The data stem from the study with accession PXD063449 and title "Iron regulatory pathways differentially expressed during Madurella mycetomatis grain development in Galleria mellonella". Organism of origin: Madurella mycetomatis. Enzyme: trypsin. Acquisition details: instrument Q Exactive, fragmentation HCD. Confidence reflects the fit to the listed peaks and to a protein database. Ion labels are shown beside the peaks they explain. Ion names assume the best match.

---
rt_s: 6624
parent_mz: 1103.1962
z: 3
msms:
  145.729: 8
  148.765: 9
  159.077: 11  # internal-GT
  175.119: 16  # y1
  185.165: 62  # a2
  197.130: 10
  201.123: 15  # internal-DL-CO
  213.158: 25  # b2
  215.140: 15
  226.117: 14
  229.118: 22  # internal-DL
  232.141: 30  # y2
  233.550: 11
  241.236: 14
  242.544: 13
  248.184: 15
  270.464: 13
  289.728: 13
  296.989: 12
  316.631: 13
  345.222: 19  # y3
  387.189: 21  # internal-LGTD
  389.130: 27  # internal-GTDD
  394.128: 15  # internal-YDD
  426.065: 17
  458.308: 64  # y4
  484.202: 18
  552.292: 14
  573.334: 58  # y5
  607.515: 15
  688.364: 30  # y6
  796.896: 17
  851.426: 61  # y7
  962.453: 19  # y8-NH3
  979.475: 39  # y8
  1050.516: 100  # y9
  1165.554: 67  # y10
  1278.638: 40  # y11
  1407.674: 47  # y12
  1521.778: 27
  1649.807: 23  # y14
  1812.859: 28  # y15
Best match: VLGTDDLFDYLDKYEIELDAQYDDILGR (99%)
Modified residues: none; Calculated monoisotopic mass: 3306.5820 Da; Precursor mass error: -4.6 ppm; Bond coverage: 15 of 27; Protein: Casein kinase II subunit alpha (MMYC01_200651, A0A175WGQ9); Residues: 283-310; Species: Madurella mycetomatis; Measured neutral mass: 3306.567 Da